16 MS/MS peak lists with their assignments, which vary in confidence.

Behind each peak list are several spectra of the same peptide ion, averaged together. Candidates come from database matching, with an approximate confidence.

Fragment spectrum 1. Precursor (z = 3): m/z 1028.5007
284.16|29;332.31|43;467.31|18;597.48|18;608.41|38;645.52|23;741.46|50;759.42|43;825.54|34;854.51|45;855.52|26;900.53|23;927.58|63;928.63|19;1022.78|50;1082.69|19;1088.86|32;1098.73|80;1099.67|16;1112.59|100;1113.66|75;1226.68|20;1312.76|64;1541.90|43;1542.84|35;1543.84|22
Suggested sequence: LDPASSSTLPASGN[+0.9840]GSVTQSLSVTNNQHGQK (0.50); alternatively LDPASSSTLPASGNGSVTQ[+0.9840]SLSVTNNQHGQK (0.10); alternatively LDPASSSTLPASGNGSVTQSLSVTNN[+0.9840]QHGQK (0.10); alternatively LDPASSSTLPASGNGSVTQSLSVTN[+0.9840]NQHGQK (0.10)
The peaks do not settle the modification site.
Fragment ions for the first candidate:
332.31 → y3
467.31 → b5-NH3
597.48 → y5
741.46 → b8-H2O
759.42 → b8
825.54 → y7
854.51 → b9-H2O
855.52 → b9-H2O M+1
1112.59 → y10
1113.66 → y10 M+1
1312.76 → y12
1541.90 → y14

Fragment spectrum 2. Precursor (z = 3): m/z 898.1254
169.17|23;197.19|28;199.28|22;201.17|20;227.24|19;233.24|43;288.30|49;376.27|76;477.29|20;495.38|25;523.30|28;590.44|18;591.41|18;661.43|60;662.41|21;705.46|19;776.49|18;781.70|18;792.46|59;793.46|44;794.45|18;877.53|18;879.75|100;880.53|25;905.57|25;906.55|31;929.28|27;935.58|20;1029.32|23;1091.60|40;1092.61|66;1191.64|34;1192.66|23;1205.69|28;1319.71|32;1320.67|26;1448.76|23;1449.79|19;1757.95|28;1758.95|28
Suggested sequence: PYDFLSLVPVIEGAGGSITDWRGDK (0.99)
Modifications: none | Molecular formula: C123H186N30O38 | Monoisotopic mass: 2691.3544 Da | Share of listed intensity explained: 54% | Backbone bonds with an ion: 12 of 24
Fragment ions:
233.24 → a2
376.27 → b3
523.30 → b4
661.43 → y5
662.41 → y5 M+1
705.46 → b6-H2O
776.49 → y6
781.70 → y15^2+
877.53 → y7
879.75 → y17^2+
929.28 → y18^2+
935.58 → b8
1029.32 → y20^2+
1191.64 → y11
1192.66 → y11 M+1
1319.71 → y13
1320.67 → y13 M+1
1448.76 → y14
1449.79 → y14 M+1
1757.95 → y17
1758.95 → y17 M+1

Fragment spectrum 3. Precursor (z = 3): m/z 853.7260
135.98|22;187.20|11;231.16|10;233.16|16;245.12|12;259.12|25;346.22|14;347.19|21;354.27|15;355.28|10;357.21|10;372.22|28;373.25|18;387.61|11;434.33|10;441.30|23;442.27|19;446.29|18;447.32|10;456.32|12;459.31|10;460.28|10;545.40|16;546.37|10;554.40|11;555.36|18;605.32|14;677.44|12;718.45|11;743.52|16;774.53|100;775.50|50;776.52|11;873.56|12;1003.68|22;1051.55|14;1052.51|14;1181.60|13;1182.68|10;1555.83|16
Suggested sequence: NNAGFPHN[+0.9840]VVFDEDEVPSGVDATK (0.45); alternatively NN[+0.9840]AGFPHNVVFDEDEVPSGVDATK (0.30); alternatively N[+0.9840]NAGFPHNVVFDEDEVPSGVDATK (0.15)
The peaks do not settle the modification site.
Fragment ions for the first candidate:
231.16 → y2-NH3
357.21 → b4
434.33 → y4
677.44 → y7
774.53 → y8
775.50 → y8 M+1
873.56 → y9
1051.55 → b10
1181.60 → b11-NH3
1182.68 → b11-NH3 M+1

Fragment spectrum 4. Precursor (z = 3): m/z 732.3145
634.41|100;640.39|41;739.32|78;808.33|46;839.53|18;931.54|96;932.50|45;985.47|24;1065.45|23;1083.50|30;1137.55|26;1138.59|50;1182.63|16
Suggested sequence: RDS[+79.9663]TAQSTSSYGSFTTYQK (0.20); alternatively RDSTAQS[+79.9663]TSSYGSFTTYQK (0.10); alternatively RDSTAQSTS[+79.9663]SYGSFTTYQK (0.10); alternatively RDST[+79.9663]AQSTSSYGSFTTYQK (0.10)
The peaks do not settle the modification site.
Fragment ions for the first candidate:
640.39 → y5
739.32 → b6
808.33 → b7-H2O
931.54 → y8
932.50 → y8 M+1

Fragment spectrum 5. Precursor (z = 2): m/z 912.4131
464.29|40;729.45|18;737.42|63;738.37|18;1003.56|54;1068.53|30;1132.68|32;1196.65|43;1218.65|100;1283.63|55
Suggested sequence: LENGQSGAM[+15.9949]ALASNSSDR (0.60)
Fragment ions:
464.29 → y4
729.45 → a8

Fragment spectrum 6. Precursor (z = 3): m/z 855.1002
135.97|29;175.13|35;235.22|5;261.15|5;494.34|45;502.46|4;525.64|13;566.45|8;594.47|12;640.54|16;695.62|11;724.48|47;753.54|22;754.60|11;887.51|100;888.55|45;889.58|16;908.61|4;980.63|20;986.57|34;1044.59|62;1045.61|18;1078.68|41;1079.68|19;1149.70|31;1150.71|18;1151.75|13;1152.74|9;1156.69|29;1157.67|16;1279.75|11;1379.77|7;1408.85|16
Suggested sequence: LDTVRPAPEVAEELGVYMVGFDR (0.90)
Modifications: none | Molecular formula: C114H179N29O36S | Monoisotopic mass: 2562.2788 Da | Share of listed intensity explained: 71% | Backbone bonds with an ion: 9 of 22
Fragment ions:
135.97 → Imm-Y
175.13 → y1
494.34 → y4
566.45 → b11-H2O^2+
695.62 → b13-H2O^2+
724.48 → y6
753.54 → b7
754.60 → b7 M+1
887.51 → y7
888.55 → y7 M+1
986.57 → y8
1078.68 → b10
1079.68 → b10 M+1
1149.70 → b11
1150.71 → b11 M+1
1156.69 → y10
1157.67 → y10 M+1
1379.77 → a13

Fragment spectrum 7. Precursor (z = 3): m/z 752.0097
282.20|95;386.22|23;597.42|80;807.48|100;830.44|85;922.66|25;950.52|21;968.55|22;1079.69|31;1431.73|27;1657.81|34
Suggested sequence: PALWEPESGDEHVLDDETSK (0.60)
Fragment ions:
282.20 → b3
597.42 → b5
807.48 → y7
950.52 → b9-NH3
1431.73 → y13
1657.81 → y15

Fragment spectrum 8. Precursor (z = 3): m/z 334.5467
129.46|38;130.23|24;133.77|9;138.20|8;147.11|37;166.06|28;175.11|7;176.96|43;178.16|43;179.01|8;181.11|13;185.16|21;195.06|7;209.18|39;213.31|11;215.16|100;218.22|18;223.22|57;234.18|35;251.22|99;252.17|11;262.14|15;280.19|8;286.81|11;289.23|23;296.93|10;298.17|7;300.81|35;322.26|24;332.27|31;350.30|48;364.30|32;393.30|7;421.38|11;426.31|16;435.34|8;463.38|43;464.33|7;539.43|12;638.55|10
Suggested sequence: LHIVLHAAK (0.99)
Modifications: none | Molecular formula: C47H80N14O10 | Monoisotopic mass: 1000.6182 Da | Share of listed intensity explained: 36% | Backbone bonds with an ion: 8 of 8
Fragment ions:
147.11 → y1
218.22 → y2
223.22 → a2
251.22 → b2
289.23 → y3
296.93 → y8^3+
364.30 → b3
426.31 → y4
463.38 → b4
464.33 → b4 M+1
539.43 → y5
638.55 → y6

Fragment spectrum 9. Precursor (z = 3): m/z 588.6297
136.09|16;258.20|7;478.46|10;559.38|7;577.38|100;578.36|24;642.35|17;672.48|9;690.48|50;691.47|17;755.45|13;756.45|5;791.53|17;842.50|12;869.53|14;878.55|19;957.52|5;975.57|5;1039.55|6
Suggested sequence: QFVHM[+15.9949]LNSTLTATER (0.90)
Modifications: oxidation on M5 | Molecular formula: C75H122N22O25S | Monoisotopic mass: 1762.8672 Da | Share of listed intensity explained: 89% | Backbone bonds with an ion: 4 of 14
Fragment ions:
258.20 → b2-H2O
478.46 → b8-H2O^2+
559.38 → y5-H2O
577.38 → y5
578.36 → y5 M+1
642.35 → b5-NH3
672.48 → y6-H2O
690.48 → y6
691.47 → y6 M+1
755.45 → b6-NH3
756.45 → b6-NH3 M+1
791.53 → y7
869.53 → b7-NH3
878.55 → y8
975.57 → y9-NH3

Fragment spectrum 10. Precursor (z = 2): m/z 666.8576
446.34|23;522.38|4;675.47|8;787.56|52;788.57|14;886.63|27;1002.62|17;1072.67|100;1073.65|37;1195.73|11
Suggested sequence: M[+15.9949]IADVLLDDALK (0.99)
Modifications: oxidation on M1 | Molecular formula: C58H101N13O20S | Monoisotopic mass: 1331.7007 Da | Share of listed intensity explained: 80% | Backbone bonds with an ion: 5 of 11
Fragment ions:
446.34 → y4
787.56 → y7
788.57 → y7 M+1
886.63 → y8
1002.62 → b9
1072.67 → y10

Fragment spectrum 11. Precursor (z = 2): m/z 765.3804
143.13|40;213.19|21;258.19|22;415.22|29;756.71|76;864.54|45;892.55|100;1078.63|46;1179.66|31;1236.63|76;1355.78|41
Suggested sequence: RDWLSAYWTGFK (0.90)
Modifications: none | Molecular formula: C74H100N18O18 | Monoisotopic mass: 1528.7463 Da | Share of listed intensity explained: 70% | Backbone bonds with an ion: 4 of 11
Fragment ions:
756.71 → precursor-H2O^2+
892.55 → b7
1078.63 → b8
1179.66 → b9
1236.63 → b10
1355.78 → a11 or y11-H2O

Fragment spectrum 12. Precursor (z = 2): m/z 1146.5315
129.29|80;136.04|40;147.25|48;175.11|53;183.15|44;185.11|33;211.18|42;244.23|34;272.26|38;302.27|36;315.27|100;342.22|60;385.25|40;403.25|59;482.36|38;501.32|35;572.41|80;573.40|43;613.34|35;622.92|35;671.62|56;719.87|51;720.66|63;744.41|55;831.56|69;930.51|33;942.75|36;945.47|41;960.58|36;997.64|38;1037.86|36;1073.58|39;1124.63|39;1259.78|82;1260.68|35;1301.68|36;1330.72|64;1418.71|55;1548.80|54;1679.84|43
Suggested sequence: MGITPIMMSAGELESGN[+0.9840]AGEPAK (0.99)
Modifications: deamidation on N17 | Molecular formula: C95H158N24O35S3 | Monoisotopic mass: 2291.0484 Da | Share of listed intensity explained: 55% | Backbone bonds with an ion: 14 of 22 | Source protein: Ribulose bisphosphate carboxylase/oxygenase activase, chloroplastic (RCA1, Q9ZT00) | Location: 178-200
Fragment ions:
129.29 → y1-H2O
147.25 → y1
302.27 → b3
315.27 → y3
385.25 → b4-H2O
403.25 → b4
482.36 → b5-H2O
501.32 → y5
572.41 → y6
613.34 → b6
744.41 → y8
831.56 → y9
945.47 → y19^2+
960.58 → y10
1073.58 → y11
1259.78 → y13
1260.68 → y13 M+1
1330.72 → y14
1548.80 → y16
1679.84 → y17

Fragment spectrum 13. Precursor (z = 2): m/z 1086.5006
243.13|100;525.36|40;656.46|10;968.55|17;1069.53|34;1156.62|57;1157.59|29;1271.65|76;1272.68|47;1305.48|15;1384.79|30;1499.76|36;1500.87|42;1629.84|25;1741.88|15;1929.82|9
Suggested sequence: NQTSLEDIDSTDNVDSYKK (0.99)
Modifications: none | Molecular formula: C89H142N24O39 | Monoisotopic mass: 2170.9866 Da | Share of listed intensity explained: 97% | Backbone bonds with an ion: 9 of 18
Fragment ions:
243.13 → b2
525.36 → y4
656.46 → b6-NH3
968.55 → y8
1069.53 → y9
1156.62 → y10
1157.59 → y10 M+1
1271.65 → y11
1272.68 → y11 M+1
1384.79 → y12
1499.76 → y13
1500.87 → y13 M+1
1629.84 → b15-H2O
1741.88 → y15
1929.82 → y17

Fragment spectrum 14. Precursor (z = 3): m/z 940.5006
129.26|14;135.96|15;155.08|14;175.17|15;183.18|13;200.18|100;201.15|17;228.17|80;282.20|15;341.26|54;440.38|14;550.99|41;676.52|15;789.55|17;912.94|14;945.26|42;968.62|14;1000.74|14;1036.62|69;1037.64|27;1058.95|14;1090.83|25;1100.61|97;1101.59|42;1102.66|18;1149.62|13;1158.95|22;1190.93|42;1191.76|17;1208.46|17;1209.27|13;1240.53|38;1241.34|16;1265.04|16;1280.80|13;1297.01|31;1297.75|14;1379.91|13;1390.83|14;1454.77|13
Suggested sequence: NIIVSIYQPSHLAGLIPSM[+15.9949]QSHIER (0.90)
Modifications: oxidation on M19 | Molecular formula: C125H203N35O37S | Monoisotopic mass: 2818.4800 Da | Share of listed intensity explained: 59% | Backbone bonds with an ion: 8 of 24
Fragment ions:
135.96 → Imm-Y
175.17 → y1
200.18 → a2
228.17 → b2
341.26 → b3
440.38 → b4
550.99 → y9^2+
945.26 → y17^2+
1090.83 → y19^2+
1100.61 → y9
1101.59 → y9 M+1
1190.93 → y21^2+
1240.53 → y22^2+
1297.01 → y23^2+
1454.77 → y13

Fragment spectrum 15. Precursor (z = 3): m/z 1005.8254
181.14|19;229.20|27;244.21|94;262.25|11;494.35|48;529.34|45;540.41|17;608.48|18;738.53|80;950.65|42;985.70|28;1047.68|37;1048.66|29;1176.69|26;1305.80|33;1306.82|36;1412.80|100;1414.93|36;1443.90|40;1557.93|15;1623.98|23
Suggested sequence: MPSQIVSDTQESGVIHEEVPN[+0.9840]PPVEAPK (0.30); alternatively MPSQIVSDTQ[+0.9840]ESGVIHEEVPNPPVEAPK (0.15); alternatively MPSQ[+0.9840]IVSDTQESGVIHEEVPNPPVEAPK (0.15)
The peaks do not settle the modification site.
Fragment ions for the first candidate:
229.20 → b2
244.21 → y2
529.34 → a5
540.41 → b5-NH3
1048.66 → y10
1306.82 → y12
1443.90 → y13

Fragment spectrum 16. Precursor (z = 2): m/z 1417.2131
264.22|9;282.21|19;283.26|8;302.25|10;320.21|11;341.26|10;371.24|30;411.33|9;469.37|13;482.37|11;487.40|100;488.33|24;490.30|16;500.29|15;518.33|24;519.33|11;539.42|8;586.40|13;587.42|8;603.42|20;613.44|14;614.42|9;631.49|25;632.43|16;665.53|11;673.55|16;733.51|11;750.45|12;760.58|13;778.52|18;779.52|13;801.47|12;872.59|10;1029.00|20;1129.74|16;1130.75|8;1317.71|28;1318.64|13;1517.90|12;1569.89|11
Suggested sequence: PTTAFLFPGQGAQTVGMGAEAQSVPAATK (0.90)
Modifications: none | Molecular formula: C125H197N33O40S | Monoisotopic mass: 2832.4116 Da | Share of listed intensity explained: 75% | Backbone bonds with an ion: 12 of 28
Fragment ions:
282.21 → b3-H2O
302.25 → y3-NH3
371.24 → b4
469.37 → y5-H2O
487.40 → y5
488.33 → y5 M+1
490.30 → a5
500.29 → b5-H2O
518.33 → b5
519.33 → b5 M+1
586.40 → y6
603.42 → a6
613.44 → b6-H2O
631.49 → b6
673.55 → y7
750.45 → a7 or y16-H2O^2+
760.58 → b7-H2O
778.52 → b7
801.47 → y8
872.59 → y9
1129.74 → y12
1130.75 → y12 M+1
1317.71 → y14
1318.64 → y14 M+1
1517.90 → y16

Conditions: The material is from Zea mays. Acquired with HCD fragmentation. Low-resolution MS/MS; allow 0.5 m/z on fragment masses.